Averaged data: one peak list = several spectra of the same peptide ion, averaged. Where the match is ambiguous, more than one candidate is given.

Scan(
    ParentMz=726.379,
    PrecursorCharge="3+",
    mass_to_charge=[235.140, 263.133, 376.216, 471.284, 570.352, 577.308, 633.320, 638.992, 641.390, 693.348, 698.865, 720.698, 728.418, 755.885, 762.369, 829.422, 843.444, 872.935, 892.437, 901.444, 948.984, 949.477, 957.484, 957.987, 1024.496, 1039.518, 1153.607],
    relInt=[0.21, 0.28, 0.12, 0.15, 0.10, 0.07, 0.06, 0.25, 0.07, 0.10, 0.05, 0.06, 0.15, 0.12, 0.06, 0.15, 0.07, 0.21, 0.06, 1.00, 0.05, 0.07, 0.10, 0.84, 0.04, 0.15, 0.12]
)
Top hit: VYIGSFNDKPVNDSAVGPIGK (0.99)
Formula: C98H153N25O31
Calculated mass: 2176.1164 Da
Matched intensity: 98%
Annotated peaks:
471.284 y5
570.352 y6
641.390 y7
728.418 y8
843.444 y9
957.484 y10
1153.607 y12
577.308 y12^2+
698.865 y14^2+
755.885 y15^2+
829.422 y16^2+
872.935 y17^2+
901.444 y18^2+
957.987 y19^2+
638.992 y19^3+
1039.518 y20^2+
693.348 y20^3+
263.133 b2
376.216 b3
1024.496 b9
892.437 y18-H2O^2+
948.984 y19-H2O^2+
949.477 y19-NH3^2+
235.140 a2
720.698 p-NH3^3+

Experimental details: Sample origin: Zea mays. Fragmentation technique: CID.